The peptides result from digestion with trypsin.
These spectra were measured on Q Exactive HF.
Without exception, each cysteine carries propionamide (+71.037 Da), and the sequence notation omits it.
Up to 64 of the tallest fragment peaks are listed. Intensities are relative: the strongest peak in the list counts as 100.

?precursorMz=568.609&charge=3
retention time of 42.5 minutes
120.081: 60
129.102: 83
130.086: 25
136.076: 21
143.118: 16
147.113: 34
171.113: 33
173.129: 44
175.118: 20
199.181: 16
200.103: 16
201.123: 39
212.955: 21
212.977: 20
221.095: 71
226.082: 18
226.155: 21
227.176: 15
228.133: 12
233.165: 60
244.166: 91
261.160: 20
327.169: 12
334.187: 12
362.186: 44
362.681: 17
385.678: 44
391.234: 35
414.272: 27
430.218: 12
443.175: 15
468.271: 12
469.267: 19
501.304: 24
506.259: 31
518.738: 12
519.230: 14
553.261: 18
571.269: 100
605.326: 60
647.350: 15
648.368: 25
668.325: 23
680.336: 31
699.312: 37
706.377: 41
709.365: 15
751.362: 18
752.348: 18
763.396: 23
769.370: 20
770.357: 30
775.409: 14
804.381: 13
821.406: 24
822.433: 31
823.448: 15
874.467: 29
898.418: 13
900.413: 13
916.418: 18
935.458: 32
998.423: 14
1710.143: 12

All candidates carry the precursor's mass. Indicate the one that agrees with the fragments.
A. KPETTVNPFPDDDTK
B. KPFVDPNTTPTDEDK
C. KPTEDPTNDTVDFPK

Choose C, KPTEDPTNDTVDFPK. b and y ion matches: 2 for A, 2 for B and 12 for C.

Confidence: 99%
Assigned peaks: [(120.081, "imm. F"), (129.102, "y1-H2O"), (130.086, "y1-NH3"), (147.113, "y1"), (226.155, "b2"), (244.166, "y2"), (391.234, "y3"), (443.175, "internal-PTED"), (506.259, "y4"), (553.261, "b5-H2O"), (571.269, "b5"), (605.326, "y5"), (668.325, "b6"), (706.377, "y6"), (751.362, "b7-H2O"), (752.348, "b7-NH3"), (769.370, "b7"), (770.357, "b14-H2O(2+)"), (804.381, "y7-NH3"), (821.406, "y7"), (935.458, "y8")]